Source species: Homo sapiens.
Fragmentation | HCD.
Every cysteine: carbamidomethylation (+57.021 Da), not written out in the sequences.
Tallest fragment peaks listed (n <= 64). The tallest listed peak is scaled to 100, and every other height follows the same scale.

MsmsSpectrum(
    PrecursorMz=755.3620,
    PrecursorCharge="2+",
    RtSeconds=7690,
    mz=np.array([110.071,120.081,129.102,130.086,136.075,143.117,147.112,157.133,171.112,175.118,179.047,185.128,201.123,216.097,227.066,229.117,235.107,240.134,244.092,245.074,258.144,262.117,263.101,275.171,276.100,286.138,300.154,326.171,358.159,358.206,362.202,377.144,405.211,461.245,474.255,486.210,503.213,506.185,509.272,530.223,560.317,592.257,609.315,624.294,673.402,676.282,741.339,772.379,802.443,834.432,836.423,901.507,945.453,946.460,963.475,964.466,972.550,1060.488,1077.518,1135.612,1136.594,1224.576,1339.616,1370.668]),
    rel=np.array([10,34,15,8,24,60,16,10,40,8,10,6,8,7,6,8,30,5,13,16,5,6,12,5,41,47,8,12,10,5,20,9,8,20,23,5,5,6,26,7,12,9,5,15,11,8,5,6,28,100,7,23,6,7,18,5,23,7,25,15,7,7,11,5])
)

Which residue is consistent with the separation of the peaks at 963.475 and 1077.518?
Observed 114.043, residue mass 114.043, matched to asparagine (N).

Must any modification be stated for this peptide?
No reportable modification.

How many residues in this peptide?
13 residues.

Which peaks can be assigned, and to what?
y1 at 147.112, y2 at 275.171, y3 at 362.202, y4 at 509.272, y5 at 624.294, y7 at 834.432, y8 at 963.475, y9 at 1077.518, y10 at 1224.576, y11 at 1339.616, b2 at 171.112, b3 at 286.138, y1-H2O at 129.102, y1-NH3 at 130.086, y9-NH3 at 1060.488, b5-NH3 at 530.223, a2 at 143.117, a3 at 258.144, internal LD-CO at 201.123, internal SQ at 216.097, internal LD at 229.117, internal FS at 235.107, internal NE at 244.092, internal FN at 262.117, internal DF at 263.101, internal PLD at 326.171, internal DFN at 377.144, internal DFNE at 506.185, imm(F) at 120.081

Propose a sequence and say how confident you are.
AVDFNEPLDFSQK (prob. 0.99)

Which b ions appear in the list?
b2 and b3.

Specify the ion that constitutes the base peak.
For m/z 834.432, the assignment is y7: the last 7 residues (PLDFSQK), charge 1+.

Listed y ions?
y1, y2, y3, y4, y5, y7, y8, y9, y10 and y11.